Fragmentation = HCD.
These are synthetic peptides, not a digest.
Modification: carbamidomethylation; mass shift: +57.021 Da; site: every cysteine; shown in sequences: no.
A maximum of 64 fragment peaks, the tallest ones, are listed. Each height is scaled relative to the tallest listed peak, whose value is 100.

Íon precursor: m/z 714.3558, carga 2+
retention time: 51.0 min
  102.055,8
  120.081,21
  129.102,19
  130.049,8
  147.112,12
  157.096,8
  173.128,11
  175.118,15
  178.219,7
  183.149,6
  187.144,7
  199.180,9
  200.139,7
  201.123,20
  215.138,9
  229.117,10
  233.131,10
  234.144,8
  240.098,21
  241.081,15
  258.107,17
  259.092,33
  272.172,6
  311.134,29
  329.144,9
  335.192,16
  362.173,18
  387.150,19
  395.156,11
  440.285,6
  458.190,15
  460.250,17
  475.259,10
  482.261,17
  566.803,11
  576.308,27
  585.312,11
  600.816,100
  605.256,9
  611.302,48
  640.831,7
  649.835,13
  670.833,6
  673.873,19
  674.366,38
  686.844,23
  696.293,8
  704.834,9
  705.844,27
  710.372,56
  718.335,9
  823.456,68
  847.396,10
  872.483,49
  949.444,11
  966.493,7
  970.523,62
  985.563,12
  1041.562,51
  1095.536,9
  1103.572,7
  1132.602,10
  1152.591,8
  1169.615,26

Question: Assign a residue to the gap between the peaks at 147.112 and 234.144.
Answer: Observed difference: 87.032. Matching residue: serine (S). Residue mass: 87.032.

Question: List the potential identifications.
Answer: EEQAFLVEFTSK [0.99]

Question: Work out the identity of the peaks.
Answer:
m/z 147.112: y1
m/z 234.144: y2
m/z 335.192: y3
m/z 482.261: y4
m/z 611.302: y5
m/z 710.372: y6
m/z 823.456: y7
m/z 970.523: y8
m/z 1041.562: y9
m/z 1169.615: y10
m/z 585.312: y10^2
m/z 649.835: y11^2
m/z 259.092: b2
m/z 387.150: b3
m/z 458.190: b4
m/z 605.256: b5
m/z 718.335: b6
m/z 129.102: y1-18
m/z 1152.591: y10-17
m/z 576.308: y10-18^2
m/z 640.831: y11-18^2
m/z 241.081: b2-18
m/z 102.055: a1
m/z 705.844: prec-17^2
m/z 201.123: VE-28 internal
m/z 229.117: VE internal
m/z 240.098: EQ-18 internal
m/z 258.107: EQ internal
m/z 311.134: EQA-18 internal
m/z 329.144: EQA internal
m/z 120.081: imm F

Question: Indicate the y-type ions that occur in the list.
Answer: y1, y2, y3, y4, y5, y6, y7, y8, y9, y10 and y11.

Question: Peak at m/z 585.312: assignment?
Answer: m/z 585.312 = y10^2; the last 10 residues (QAFLVEFTSK), charge 2+.

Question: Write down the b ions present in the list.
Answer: b2, b3, b4, b5 and b6.